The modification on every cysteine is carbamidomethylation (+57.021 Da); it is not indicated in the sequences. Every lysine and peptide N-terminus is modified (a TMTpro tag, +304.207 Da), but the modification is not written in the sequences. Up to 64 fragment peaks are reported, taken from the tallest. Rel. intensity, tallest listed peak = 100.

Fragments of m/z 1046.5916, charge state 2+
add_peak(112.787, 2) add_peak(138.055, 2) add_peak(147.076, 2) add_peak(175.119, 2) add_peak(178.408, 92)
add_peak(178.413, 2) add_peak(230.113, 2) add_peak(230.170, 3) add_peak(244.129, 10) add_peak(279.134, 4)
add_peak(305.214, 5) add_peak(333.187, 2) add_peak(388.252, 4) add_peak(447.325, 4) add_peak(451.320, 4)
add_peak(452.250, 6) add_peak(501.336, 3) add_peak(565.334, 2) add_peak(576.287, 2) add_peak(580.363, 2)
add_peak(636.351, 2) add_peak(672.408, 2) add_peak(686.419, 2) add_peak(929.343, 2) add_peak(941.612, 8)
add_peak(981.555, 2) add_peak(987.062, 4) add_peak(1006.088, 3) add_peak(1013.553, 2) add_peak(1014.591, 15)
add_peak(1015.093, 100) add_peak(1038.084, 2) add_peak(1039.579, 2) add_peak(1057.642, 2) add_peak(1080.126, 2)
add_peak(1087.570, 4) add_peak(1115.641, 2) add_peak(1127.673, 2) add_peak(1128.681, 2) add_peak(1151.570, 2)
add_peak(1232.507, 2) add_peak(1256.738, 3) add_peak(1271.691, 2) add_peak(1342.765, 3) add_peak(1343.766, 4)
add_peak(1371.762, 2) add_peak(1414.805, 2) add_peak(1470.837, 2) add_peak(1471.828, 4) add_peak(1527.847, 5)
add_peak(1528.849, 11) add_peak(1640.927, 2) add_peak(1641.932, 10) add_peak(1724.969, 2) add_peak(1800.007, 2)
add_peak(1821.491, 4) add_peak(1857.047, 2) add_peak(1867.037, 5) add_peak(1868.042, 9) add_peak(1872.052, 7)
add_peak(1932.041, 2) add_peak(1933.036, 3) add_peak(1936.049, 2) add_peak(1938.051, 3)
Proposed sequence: M(ox)IGGASQADLAVLVISAR
Match probability: 90%
Also possible: none found
Elemental formula: C84[13C]7H159N23[15N]2O28S; Calculated monoisotopic mass: 2091.1683 Da; Explained intensity: 18%; Bonds covered: 8 of 17; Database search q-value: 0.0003; Cleavage: one end was not made by the enzyme; Residues the ladder does not order: G4-A5, S6-Q7, A8-D9, L10-I15, S16-A17
Marked peaks: 175.12 y1 +R, 333.19 y3 +SA, 941.61 y9, 1127.67 y11 +AD, 1342.77 y13 +SQ, 1470.84 y15 +GA, 1527.85 y16 +G, 1640.93 y17 +I, 452.25 b1 +M(ox), 565.33 b2 +I, 1151.57 b9, 501.34 b2-CH4SO, 686.42 b5-CH4SO, 1087.57 b9-CH4SO, 1271.69 b11-CH4SO, 1014.59 p-CH4SO²⁺, 1038.08 p-NH3²⁺, 305.21 whole tag, 1128.68 y11 13C, 1343.77 y13 13C

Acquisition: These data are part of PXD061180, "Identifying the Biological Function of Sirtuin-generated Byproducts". The sample comes from Homo sapiens. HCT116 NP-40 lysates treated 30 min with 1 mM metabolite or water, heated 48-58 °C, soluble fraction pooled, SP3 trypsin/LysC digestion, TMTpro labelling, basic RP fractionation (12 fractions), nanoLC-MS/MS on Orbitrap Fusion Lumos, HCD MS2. Experimental condition: strain: HCT116; material: cell lysate; extract: soluble fraction after 48-58 °C heat gradient; multiplexed treatments: water control, O-acetyl-ADP-ribose, ADP-ribose, nicotinamide, NAD, AMP (1 mM each). Digestion was done with trypsin. Acquisition: HCD on Orbitrap Fusion Lumos.